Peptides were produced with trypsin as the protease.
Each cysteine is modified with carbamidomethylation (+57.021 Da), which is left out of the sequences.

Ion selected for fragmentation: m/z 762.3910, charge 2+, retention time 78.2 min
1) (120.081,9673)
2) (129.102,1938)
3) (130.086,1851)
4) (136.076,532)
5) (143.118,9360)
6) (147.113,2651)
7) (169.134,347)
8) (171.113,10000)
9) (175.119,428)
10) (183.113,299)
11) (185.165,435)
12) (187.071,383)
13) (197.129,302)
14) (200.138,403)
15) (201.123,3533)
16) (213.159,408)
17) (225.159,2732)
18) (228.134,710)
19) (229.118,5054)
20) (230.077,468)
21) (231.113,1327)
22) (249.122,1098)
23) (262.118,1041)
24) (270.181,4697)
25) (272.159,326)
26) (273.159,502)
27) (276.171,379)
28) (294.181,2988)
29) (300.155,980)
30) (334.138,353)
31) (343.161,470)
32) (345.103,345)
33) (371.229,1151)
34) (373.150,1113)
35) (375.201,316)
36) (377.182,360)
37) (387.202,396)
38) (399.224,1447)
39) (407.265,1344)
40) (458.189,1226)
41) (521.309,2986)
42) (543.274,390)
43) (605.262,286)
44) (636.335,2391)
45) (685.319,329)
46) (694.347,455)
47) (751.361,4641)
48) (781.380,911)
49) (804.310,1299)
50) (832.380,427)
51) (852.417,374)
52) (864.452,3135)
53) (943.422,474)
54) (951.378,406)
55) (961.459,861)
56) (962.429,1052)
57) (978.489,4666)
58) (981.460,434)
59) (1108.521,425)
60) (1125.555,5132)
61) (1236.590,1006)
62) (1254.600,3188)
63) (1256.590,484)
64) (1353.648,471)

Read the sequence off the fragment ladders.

A precursor at m/z 762.3910 with charge 2+ means a neutral mass of 1522.767 Da.

y ladder as read from the C-terminus, with water plus a proton (19.018) as the base:
y1 147.113: +128.095 = K
y2 294.181: +147.068 = F
y3 407.265: +113.084 = L/I
y4 521.309: +114.044 = N
y5 636.335: +115.026 = D
y6 751.361: +115.026 = D
y7 864.452: +113.091 = L/I
y8 978.489: +114.037 = N
y9 1125.555: +147.066 = F
y10 1254.600: +129.045 = E
Going from the last y ion to the whole peptide (MH+): 269.17 = a gap, perhaps L/I + R

Take a proton (1.007) as the start and read the b series from the N-terminus:
b2 171.113: +170.106 = a gap, perhaps A + V, or G + L/I
b3 270.181: +99.068 = V
b4 399.224: +129.043 = E

Putting the steps together: [170.106 Da]VEFNLDDNLFK. This is not a full sequence. Mass does not tell L from I, so L stands for either.

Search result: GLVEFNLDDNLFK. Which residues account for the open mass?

Gap 170.106 -> GL (170.106)
Whole peptide: calculated 1522.767 Da, measured 1522.767.

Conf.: secure
Assignments: 171.113 is b2+, 120.081 is F immonium, 143.118 is a2+, 1125.555 is y9+, 229.118 is VE internal, 270.181 is b3+, 978.489 is y8+, 751.361 is y6+, 201.123 is VE-CO internal, 1254.600 is y10+, 864.452 is y7+, 294.181 is y2+, 521.309 is y4+, 147.113 is y1+, 636.335 is y5+, 129.102 is y1-H2O+, 130.086 is y1-NH3+, 399.224 is b4+, 407.265 is y3+, 458.189 is NLDD internal, 371.229 is a4+, 262.118 is FN internal, 1236.590 is y10-H2O+, 961.459 is y8-NH3+, 228.134 is NL internal, 343.161 is NLD internal, 230.077 is DN internal, 185.165 is LV-CO internal, 1108.521 is y9-NH3+, 213.159 is LV internal, 200.138 is NL-CO internal, 276.171 is y2-H2O+, 345.103 is DDN internal, 375.201 is FNL internal